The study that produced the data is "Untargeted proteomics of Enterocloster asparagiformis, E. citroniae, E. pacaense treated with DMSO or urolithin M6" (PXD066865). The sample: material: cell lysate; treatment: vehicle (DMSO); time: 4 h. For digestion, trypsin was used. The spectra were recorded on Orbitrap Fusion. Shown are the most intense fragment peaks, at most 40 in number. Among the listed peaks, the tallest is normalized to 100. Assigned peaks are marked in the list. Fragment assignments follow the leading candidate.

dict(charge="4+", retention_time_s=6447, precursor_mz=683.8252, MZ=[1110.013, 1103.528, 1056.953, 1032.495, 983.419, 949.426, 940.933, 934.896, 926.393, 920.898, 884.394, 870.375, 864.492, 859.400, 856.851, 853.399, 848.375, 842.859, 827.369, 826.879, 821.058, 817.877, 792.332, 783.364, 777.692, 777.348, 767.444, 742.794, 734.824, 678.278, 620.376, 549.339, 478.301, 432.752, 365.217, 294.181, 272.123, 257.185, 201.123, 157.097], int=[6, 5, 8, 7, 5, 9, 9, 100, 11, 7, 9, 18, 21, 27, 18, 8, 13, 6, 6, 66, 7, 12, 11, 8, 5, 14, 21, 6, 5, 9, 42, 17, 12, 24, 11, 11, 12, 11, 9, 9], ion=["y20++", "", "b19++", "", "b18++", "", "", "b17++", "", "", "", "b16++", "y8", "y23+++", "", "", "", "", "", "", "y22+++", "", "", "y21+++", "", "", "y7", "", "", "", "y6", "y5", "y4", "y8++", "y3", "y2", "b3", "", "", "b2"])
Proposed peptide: GVDLEGNEVERHSSDDEPFAALAFK
Confidence in the match: 75%
Lower-ranked matches: GVDLDGNEVERHSSDEEPFAALAFK [25%]
Precursor neutral mass: 2731.272 Da